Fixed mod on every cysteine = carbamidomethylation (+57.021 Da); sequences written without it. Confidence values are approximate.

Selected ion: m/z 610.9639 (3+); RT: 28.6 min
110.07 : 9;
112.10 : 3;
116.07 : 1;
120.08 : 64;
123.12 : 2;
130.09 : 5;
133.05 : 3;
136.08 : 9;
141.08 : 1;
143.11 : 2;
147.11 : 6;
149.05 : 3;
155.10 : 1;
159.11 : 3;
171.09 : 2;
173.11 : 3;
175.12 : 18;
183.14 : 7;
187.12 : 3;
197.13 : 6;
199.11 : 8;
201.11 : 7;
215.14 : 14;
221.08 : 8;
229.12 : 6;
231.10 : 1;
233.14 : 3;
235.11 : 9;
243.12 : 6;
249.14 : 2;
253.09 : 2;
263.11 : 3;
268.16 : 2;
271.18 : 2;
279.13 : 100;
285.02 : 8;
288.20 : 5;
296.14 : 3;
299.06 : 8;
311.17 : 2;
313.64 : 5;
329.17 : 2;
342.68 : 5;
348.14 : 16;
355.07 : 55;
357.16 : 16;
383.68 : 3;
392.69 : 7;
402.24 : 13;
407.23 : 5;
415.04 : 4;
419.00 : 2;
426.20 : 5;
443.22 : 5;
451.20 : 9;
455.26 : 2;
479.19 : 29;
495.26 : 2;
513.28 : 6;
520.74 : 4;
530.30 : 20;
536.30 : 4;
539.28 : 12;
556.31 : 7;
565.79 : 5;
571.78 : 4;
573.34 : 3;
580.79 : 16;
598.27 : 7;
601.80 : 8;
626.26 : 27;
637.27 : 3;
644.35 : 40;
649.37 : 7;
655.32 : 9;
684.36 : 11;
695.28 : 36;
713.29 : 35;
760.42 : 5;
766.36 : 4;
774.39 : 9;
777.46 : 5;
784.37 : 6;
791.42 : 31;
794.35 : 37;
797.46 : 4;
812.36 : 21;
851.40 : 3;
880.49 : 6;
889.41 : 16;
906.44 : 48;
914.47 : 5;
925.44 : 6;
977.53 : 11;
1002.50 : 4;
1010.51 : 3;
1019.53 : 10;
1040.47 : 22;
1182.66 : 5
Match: (+26)-AEDHFSVIDFNQNIR, 0.90
Modified residues: an acetaldehyde adduct on the N-terminus
Precursor mass error: +0.1 ppm
Bond coverage: 11 of 14
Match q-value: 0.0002
From protein: Inter-alpha-trypsin inhibitor heavy chain H2 (ITIH2, P19823)
Position in protein: 342-356
Measured neutral mass: 1829.870 Da
Interpreted peaks:
120.08	Imm-F
906.44	y7
644.35	y5
794.35	b7-H2O
695.28	b6-H2O
713.29	b6
791.42	y6
479.19	b4
1040.47	b9
812.36	b7
530.30	y4
175.12	y1
889.41	y7-NH3
348.14	b6-H2O²⁺
402.24	y3
1019.53	y8
235.11	int. FS
451.20	a4
110.07	Imm-H
774.39	y6-NH3
925.44	b8
513.28	y4-NH3
784.37	a7
313.64	b5²⁺
288.20	y2
1002.50	y8-NH3
520.74	b9²⁺
253.09	int. DH
271.18	y2-NH3

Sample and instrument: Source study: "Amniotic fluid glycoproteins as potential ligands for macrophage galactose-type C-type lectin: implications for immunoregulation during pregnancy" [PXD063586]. Organism: Homo sapiens. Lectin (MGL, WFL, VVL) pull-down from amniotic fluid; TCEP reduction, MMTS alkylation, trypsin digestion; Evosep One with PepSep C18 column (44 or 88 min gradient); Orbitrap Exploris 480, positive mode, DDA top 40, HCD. The sample: material: amniotic fluid. Enzymatic digestion was performed using trypsin. MS used: Orbitrap Exploris 480.